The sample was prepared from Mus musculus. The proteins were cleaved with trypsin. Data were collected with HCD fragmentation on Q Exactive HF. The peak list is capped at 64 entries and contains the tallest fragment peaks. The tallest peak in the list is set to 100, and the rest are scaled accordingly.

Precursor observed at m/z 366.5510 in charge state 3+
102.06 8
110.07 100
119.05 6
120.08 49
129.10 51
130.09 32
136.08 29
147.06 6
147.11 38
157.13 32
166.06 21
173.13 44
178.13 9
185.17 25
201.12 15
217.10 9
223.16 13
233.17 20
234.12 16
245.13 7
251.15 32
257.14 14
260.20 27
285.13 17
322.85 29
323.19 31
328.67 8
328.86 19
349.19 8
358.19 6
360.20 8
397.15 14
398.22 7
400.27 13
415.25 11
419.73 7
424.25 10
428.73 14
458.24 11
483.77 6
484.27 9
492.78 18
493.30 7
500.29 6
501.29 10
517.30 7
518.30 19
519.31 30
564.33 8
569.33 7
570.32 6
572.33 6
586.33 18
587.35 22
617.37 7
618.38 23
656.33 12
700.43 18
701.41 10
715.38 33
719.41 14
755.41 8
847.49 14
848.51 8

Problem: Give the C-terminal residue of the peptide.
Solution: K, lysine.

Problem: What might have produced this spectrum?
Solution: LHFIFRHK
How sure: secure, 99%

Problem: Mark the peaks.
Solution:
- 110.07: immonium H
- 129.10: y1-H2O
- 120.08: immonium F
- 147.11: y1
- 251.15: b2
- 130.09: y1-NH3
- 587.35: y4
- 328.86: y7(3+)
- 700.43: y5
- 492.78: y7(2+)
- 847.49: y6
- 223.16: a2
- 424.25: y6(2+)
- 564.33: internal FIFR
- 569.33: y4-H2O
- 398.22: b3
- 493.30: b4-H2O
- 570.32: y4-NH3